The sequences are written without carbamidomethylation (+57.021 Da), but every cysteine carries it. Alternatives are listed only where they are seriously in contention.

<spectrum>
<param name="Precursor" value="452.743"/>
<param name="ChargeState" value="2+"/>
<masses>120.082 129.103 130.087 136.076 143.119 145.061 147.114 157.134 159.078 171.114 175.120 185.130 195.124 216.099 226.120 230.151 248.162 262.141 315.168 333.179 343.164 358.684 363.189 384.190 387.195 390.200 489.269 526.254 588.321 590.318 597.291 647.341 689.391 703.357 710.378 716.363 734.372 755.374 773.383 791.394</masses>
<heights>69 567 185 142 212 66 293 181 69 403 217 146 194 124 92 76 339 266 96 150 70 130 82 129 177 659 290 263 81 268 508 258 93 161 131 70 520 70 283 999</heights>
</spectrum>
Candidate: LGSGTVGADK
How sure: 0.99
Modifications: none; Formula: C37H65N11O15; Cleavages seen: 9 of 9; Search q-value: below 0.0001; Order taken from the database: none
Fragment annotation: y9+ (791.394), y4+ (390.200), y1-H2O+ (129.103), y8+ (734.372), b2+ (171.114), y1+ (147.114), y5+ (489.269), y9-H2O+ (773.383), y6+ (590.318), y2+ (262.141), y7+ (647.341), a2+ (143.119), y1-NH3+ (130.087), y9-H2O++ (387.195), y3+ (333.179), y8-H2O++ (358.684), b4+ (315.168), a3+ (230.151), int. VGAD (343.164), y8-H2O+ (716.363), int. GT (159.078), int. GS (145.061)

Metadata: The sample is from Arabidopsis thaliana. The sample: strain: Col-0; genotype: wild type; material: seedlings (cotyledons); treatment: lincomycin; time: 6 days after sowing; extract: soluble protein fraction. Proteolysis was carried out with trypsin. Source instrument: Q Exactive.